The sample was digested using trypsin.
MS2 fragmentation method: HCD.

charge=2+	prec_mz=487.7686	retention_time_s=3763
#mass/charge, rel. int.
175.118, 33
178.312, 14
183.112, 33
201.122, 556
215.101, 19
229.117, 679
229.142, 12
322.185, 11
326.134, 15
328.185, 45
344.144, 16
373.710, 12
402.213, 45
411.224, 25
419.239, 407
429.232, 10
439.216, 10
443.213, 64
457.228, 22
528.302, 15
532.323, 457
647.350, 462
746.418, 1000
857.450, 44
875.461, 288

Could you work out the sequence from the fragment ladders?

The precursor ion (m/z 487.7686, charge 2+) has a neutral mass of 973.523 Da.

The y ladder begins at 19.018 (water plus a proton) and is read from the C-terminus:
y1 175.118: +156.100 = R
y2 322.185: +147.067 = F
y3 419.239: +97.054 = P
y4 532.323: +113.084 = L/I
y5 647.350: +115.027 = D
y6 746.418: +99.068 = V
y7 875.461: +129.043 = E
What is left from the last y ion to MH+: 99.07 = V

b ions, from the N-terminus, starting at a proton (1.007):
b2 229.117: +228.110 = a gap that fits D + L/I, or E + V, or M + P (order open)
b3 328.185: +99.068 = V
b4 443.213: +115.028 = D

The sequence assigned to this spectrum is VEVDIPFR, and its computed mass is 973.523 Da. These steps cannot tell L from I.

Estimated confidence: 0.99
Interpreted peaks: 175.118 -> y1 | 201.122 -> a2 | 215.101 -> int VD | 229.117 -> b2 | 322.185 -> y2 | 326.134 -> int EVD-H2O | 328.185 -> b3 | 344.144 -> int EVD | 373.710 -> y6²⁺ | 402.213 -> y3-NH3 | 419.239 -> y3 | 429.232 -> y7-H2O²⁺ | 443.213 -> b4 | 457.228 -> int EVDI | 532.323 -> y4 | 647.350 -> y5 | 746.418 -> y6 | 857.450 -> y7-H2O | 875.461 -> y7